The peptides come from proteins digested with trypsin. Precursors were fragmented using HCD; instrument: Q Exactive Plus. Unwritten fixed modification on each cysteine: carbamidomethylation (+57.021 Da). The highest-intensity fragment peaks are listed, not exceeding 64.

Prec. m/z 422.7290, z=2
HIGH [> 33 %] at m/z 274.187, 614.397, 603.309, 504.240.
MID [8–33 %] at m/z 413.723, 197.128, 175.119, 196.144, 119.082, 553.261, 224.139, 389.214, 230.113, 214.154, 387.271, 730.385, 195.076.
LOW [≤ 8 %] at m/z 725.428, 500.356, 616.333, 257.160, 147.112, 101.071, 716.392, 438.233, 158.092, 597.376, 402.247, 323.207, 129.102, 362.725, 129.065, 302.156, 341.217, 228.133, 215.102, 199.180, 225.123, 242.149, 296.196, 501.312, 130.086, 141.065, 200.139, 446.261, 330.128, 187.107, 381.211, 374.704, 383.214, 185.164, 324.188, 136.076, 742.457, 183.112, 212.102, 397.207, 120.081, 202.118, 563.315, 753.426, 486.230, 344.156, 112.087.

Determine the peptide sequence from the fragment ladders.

The neutral mass of the precursor (m/z 422.7290, 2+) is 843.443 Da.

y ladder as read from the C-terminus, with water plus a proton (19.018) as the base:
y1 175.119: +156.101 = R
y2 274.187: +99.068 = V
y3 389.214: +115.027 = D
y4 504.240: +115.026 = D
y5 603.309: +99.069 = V
y6 716.392: +113.083 = L/I
Going from the last y ion to the whole peptide (MH+): 128.06 = Q

Take a proton (1.007) as the start and read the b series from the N-terminus:
b2 242.149: +241.142 = a gap that could be L/I + Q
b3 341.217: +99.068 = V

Peptide match QLVDDVR; calc. mass 843.445 Da. The mass differences alone cannot distinguish L from I.

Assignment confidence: 99%
Peak labels: 101.071 -> a1+, 112.087 -> immonium R-NH3, 158.092 -> y1-NH3+, 175.119 -> y1+, 187.107 -> internal VD-CO, 214.154 -> a2+, 215.102 -> internal VD, 224.139 -> b2-H2O+, 225.123 -> b2-NH3+, 242.149 -> b2+, 257.160 -> y2-NH3+, 274.187 -> y2+, 302.156 -> y5++, 323.207 -> b3-H2O+, 324.188 -> b3-NH3+, 330.128 -> internal VDD, 341.217 -> b3+, 389.214 -> y3+, 413.723 -> parent-H2O++, 438.233 -> b4-H2O+, 486.230 -> y4-H2O+, 504.240 -> y4+, 553.261 -> b5-H2O+, 603.309 -> y5+, 716.392 -> y6+